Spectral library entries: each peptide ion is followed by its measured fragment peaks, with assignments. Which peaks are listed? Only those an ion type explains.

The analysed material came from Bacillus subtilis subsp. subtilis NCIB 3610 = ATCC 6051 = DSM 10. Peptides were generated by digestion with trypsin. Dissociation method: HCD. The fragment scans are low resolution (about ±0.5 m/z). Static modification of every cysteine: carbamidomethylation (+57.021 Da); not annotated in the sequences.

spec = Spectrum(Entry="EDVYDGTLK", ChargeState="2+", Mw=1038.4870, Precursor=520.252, mz_array=np.array([696.3, 533.2, 418.2, 245.1, 697.3, 227.1, 795.3, 260.2, 534.3, 419.2, 217.0, 400.2, 796.3, 348.7, 910.4, 326.1, 361.2, 515.2, 489.2, 911.4]), intensity_array=np.array([100, 68, 44, 27, 25, 22, 22, 19, 13, 13, 10, 10, 10, 8, 7, 6, 6, 6, 3, 3]), assignment=["y6", "y5", "y4", "b2", "y6 isotope", "b2-18", "y7", "y2", "y5 isotope", "y4 isotope", "a2", "y4-18", "y7 isotope", "y6^2", "y8", "b3-18", "y3", "y5-18", "b4-18", "y8 isotope"])
Certainty: near certain

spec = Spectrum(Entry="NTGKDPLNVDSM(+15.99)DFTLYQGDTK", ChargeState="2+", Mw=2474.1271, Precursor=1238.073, mz_array=np.array([516.2, 248.2, 548.2, 420.2, 517.2, 245.1, 711.2, 216.1, 1072.6, 939.4, 531.2, 925.4, 549.1, 498.1, 1073.6, 921.5, 401.2, 384.2, 926.5, 273.2, 840.3]), intensity_array=np.array([100, 51, 41, 39, 37, 35, 35, 25, 24, 22, 18, 17, 16, 15, 15, 14, 13, 12, 12, 10, 9]), assignment=["b5", "y2", "y5", "y4", "b5 isotope", "a3", "y6", "b2", "y9", "b9", "y5-17", "y8", "y5 isotope", "b5-18", "y9 isotope", "b9-18", "b4", "b4-17", "y8 isotope", "b3", "b8"])
Certainty: near certain

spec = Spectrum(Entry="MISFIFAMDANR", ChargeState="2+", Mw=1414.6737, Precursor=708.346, mz_array=np.array([824.1, 217.1, 1171.5, 677.2, 825.3, 937.3, 1172.5, 332.1, 245.0, 458.1, 227.1, 606.1, 314.1, 360.2, 461.1, 699.3]), intensity_array=np.array([100, 97, 56, 53, 44, 43, 41, 35, 33, 33, 32, 31, 29, 29, 29, 20]), assignment=["y7", "a2", "y10", "y6", "y7 isotope", "y8", "y10 isotope", "b3", "b2", "y4-17", "b2-18", "y5", "b3-18", "y3", "b4-18", "p-18^2"])
Certainty: near certain